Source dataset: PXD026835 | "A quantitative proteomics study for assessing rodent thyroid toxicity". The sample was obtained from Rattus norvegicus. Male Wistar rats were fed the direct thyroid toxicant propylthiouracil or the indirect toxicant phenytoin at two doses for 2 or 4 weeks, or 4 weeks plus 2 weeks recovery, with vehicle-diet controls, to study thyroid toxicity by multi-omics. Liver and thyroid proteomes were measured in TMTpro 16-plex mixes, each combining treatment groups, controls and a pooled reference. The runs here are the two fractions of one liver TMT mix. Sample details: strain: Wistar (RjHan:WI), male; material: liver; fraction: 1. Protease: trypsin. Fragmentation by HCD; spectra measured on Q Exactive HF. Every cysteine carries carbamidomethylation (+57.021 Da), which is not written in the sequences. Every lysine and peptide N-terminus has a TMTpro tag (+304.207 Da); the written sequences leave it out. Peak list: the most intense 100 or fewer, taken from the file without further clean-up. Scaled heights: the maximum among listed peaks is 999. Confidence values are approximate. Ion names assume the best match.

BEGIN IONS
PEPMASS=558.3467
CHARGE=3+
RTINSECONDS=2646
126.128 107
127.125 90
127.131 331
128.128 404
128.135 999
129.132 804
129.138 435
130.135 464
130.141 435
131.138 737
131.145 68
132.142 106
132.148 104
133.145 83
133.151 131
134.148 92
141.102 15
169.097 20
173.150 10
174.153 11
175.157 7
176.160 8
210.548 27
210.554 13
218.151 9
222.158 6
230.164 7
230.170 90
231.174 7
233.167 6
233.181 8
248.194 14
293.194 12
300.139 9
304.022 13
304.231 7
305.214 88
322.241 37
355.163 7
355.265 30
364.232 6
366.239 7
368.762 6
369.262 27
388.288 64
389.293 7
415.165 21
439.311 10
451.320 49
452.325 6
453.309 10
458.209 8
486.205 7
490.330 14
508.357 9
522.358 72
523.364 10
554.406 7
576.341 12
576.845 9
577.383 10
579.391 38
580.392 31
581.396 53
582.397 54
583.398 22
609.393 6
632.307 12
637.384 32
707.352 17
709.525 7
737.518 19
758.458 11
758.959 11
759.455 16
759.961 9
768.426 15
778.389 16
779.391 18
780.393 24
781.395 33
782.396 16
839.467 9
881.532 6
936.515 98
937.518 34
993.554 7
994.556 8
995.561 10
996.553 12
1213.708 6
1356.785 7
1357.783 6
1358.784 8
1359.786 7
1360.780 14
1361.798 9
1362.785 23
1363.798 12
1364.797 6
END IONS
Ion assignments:
reporter: 126.13
reporter: 127.13
reporter: 127.13
reporter: 128.13
reporter: 128.14
reporter: 129.13
reporter: 129.14
reporter: 130.14
reporter: 130.14
reporter: 131.14
reporter: 131.15
reporter: 132.14
reporter: 132.15
reporter: 133.15
reporter: 133.15
reporter: 134.15
int PAM: 300.14
cleaved tag: 305.21
b1(2+): 369.26
int PAMD: 415.17
y1: 451.32
y1 iso1: 452.33
b3(2+): 453.31
int PAMDA: 486.21
y2: 522.36
y2 iso1: 523.36
b5(2+): 576.34
b5(2+) iso1: 576.85
y3: 637.38
a1: 709.53
b1: 737.52
y4: 768.43
y5: 839.47
y6: 936.52
y6 iso1: 937.52
Candidate: KPAMDAK
Assignment confidence: secure
PTMs: only the fixed ones | Elemental formula: C56[13C]21H132N12[15N]6O19S | Calculated mass: 1672.0163 Da | Share of listed intensity explained: 85% | Cleavages seen: 6 of 6 | Observed mass: 1672.018 Da | Stretches of unproven order: none